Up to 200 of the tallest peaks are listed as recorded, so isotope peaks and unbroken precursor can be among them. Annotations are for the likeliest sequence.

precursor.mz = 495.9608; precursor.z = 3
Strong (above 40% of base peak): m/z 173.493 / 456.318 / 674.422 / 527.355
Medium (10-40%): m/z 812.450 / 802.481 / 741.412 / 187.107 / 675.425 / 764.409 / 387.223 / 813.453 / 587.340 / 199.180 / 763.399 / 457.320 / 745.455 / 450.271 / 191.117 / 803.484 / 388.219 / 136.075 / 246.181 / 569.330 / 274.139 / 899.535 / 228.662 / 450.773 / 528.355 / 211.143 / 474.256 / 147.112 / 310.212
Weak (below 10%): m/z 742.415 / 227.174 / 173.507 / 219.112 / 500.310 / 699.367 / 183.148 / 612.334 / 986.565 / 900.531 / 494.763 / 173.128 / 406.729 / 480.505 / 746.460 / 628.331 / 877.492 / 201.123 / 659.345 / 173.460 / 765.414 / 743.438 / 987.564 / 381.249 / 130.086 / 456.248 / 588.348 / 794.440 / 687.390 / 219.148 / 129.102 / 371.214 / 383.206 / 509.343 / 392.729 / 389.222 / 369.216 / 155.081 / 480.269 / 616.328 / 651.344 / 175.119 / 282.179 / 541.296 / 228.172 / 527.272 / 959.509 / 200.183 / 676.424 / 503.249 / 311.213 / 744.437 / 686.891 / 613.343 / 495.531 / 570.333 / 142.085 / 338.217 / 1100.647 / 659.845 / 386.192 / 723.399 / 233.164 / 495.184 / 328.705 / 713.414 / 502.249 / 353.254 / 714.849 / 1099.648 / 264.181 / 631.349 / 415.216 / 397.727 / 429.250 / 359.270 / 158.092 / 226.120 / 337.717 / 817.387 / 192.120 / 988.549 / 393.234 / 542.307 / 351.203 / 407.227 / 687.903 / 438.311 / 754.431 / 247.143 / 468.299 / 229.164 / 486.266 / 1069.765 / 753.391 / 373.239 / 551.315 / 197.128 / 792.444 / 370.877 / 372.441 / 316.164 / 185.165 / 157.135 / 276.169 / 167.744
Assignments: 147.112 = y1, 246.181 = y2, 456.318 = y4, 228.662 = y4 2+, 527.355 = y5, 264.181 = y5 2+, 674.422 = y6, 337.717 = y6 2+, 745.455 = y7, 802.481 = y8, 899.535 = y9, 450.271 = y9 2+, 986.565 = y10, 1099.648 = y11, 686.891 = y13 2+, 201.123 = b2, 387.223 = b3, 500.310 = b4, 587.340 = b5, 741.412 = b7, 371.214 = b7 2+, 812.450 = b8, 406.729 = b8 2+, 129.102 = y1-H2O, 130.086 = y1-NH3, 228.172 = y2-H2O, 369.216 = b3-H2O, 569.330 = b5-H2O, 723.399 = b7-H2O, 794.440 = b8-H2O, 397.727 = b8-H2O 2+, 612.334 = b12-NH3 2+, 173.128 = a2, 713.414 = a7, 743.438 = precursor 2+, 155.081 = PG internal, 183.148 = PL-CO internal, 191.117 = AF-CO internal, 211.143 = PL internal, 219.112 = AF internal, 226.120 = PGA internal, 274.139 = SK(+58.01) internal, 282.179 = APL internal, 310.212 = PLV internal, 316.164 = FAP internal, 381.249 = APLV internal, 429.250 = FAPL internal, 474.256 = SK(+58.01)IS internal, 192.120 = AF-CO internal isotope, 229.164 = y4 2+ isotope, 311.213 = PLV internal isotope, 450.773 = y9 2+ isotope, 457.320 = y4 isotope, 528.355 = y5 isotope, 570.333 = b5-H2O isotope, 588.348 = b5 isotope, 675.425 = y6 isotope, 676.424 = y6 2nd isotope, 687.390 = y13 2+ isotope, 742.415 = b7 isotope, 746.460 = y7 isotope, 803.484 = y8 isotope, 813.453 = b8 isotope, 900.531 = y9 isotope, 987.564 = y10 isotope, 1100.647 = y11 isotope
Assignment: ISK(+58.01)ISPGAFAPLVK
Estimated probability: 0.75
Other candidates: other [0.25]
Observed mass: 1484.861 Da

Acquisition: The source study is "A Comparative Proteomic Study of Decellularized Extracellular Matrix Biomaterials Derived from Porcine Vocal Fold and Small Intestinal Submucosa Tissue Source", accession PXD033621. The biological source of the sample is Sus scrofa. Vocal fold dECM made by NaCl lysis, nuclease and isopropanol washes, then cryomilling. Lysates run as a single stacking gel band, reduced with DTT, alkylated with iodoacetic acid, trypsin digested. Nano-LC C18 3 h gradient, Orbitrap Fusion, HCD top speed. Sample details: material: vocal fold; treatment: decellularized. Proteins were digested with trypsin. The experiment used Orbitrap Fusion as its mass spectrometer.